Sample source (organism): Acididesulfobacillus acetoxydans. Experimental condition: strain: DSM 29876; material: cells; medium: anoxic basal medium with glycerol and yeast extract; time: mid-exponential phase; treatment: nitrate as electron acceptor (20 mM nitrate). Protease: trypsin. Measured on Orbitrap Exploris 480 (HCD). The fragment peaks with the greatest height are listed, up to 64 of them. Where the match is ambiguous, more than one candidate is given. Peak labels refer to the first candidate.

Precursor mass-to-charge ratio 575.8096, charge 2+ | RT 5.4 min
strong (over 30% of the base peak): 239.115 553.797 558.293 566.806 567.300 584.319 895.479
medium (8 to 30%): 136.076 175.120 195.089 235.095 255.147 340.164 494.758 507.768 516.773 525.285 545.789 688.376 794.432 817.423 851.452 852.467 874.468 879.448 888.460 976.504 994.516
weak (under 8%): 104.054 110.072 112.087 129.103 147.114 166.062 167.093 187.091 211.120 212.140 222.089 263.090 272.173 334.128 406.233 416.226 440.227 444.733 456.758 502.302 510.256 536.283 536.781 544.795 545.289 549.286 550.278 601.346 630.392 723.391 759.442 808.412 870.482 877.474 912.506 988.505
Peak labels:
  567.300 b5
  895.479 y9-NH3
  239.115 b2
  566.806 precursor-H2O²⁺
  584.319 y6
  879.448 b9
  175.120 y1
  794.432 y8-NH3
  255.147 y2-NH3
  516.773 y10-NH3²⁺
  525.285 y10²⁺
  851.452 a9
  976.504 b10
  340.164 b3
  456.758 y9²⁺
  211.120 a2
  550.278 b5-NH3
  272.173 y2
  112.087 imm R-NH3
  723.391 y7-NH3
  406.233 y8²⁺
  912.506 y9
  110.072 imm H
  808.412 b8
  440.227 b9²⁺
Sequence: THTARPSGAPR
Estimated probability: 99%
PTMs: none
Matched intensity: 54%
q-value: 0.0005
Protein match: Carbon monoxide dehydrogenase (DEACI_1305, A0A8S0WZ83)
Protein positions: 8-18
Measured neutral mass: 1149.605 Da
Specificity: one end was not made by the enzyme
Stretches of unproven order: A4-R5, P6-G8